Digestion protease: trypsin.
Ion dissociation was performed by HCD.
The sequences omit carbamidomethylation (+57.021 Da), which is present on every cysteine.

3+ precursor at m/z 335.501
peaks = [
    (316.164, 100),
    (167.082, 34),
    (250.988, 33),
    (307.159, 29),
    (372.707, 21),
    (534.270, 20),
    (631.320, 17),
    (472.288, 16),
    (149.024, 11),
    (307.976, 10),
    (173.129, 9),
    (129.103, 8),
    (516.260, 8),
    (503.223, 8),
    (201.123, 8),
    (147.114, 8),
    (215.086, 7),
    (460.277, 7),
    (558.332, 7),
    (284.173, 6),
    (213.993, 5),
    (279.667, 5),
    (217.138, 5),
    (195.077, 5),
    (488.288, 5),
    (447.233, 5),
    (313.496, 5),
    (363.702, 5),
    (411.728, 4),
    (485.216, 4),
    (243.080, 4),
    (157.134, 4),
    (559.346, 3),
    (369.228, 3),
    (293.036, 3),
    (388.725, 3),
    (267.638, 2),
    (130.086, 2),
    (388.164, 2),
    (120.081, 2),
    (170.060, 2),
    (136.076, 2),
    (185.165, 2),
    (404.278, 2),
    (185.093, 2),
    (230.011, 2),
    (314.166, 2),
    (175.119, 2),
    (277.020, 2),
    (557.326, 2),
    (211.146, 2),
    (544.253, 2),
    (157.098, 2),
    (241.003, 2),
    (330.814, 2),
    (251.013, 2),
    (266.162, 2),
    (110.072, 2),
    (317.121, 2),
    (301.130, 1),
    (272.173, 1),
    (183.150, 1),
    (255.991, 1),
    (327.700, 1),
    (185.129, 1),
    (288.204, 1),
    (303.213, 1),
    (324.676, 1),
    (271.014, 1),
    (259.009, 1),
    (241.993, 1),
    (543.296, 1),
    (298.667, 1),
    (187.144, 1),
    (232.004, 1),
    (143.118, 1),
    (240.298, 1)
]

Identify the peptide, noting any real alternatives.
EMLPSYHK (confident, 99%)

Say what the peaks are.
[(110.072, "Imm-H"), (129.103, "y1-H2O+"), (130.086, "y1-NH3+"), (136.076, "Imm-Y"), (147.114, "y1+"), (157.098, "internal-PS-CO"), (167.082, "internal-PS-H2O"), (183.150, "internal-LP-CO"), (185.093, "internal-PS"), (211.146, "internal-LP"), (243.080, "b2-H2O+"), (266.162, "y2-H2O+"), (267.638, "y4++"), (284.173, "y2+"), (301.130, "internal-YH"), (307.159, "y5-H2O++"), (316.164, "y5++"), (363.702, "y6-H2O++"), (372.707, "y6++"), (388.164, "internal-SYH"), (447.233, "y3+"), (485.216, "internal-PSYH"), (516.260, "y4-H2O+"), (534.270, "y4+"), (631.320, "y5+")]

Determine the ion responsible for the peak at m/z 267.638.
m/z 267.638 is due to y4++, that is, the last 4 residues (SYHK), charge 2+.

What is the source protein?
Nucleoporin NUP188 (NUP188, Q5SRE5), residues 713 to 720.

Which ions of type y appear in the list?
y1, y2, y3, y4, y5 and y6.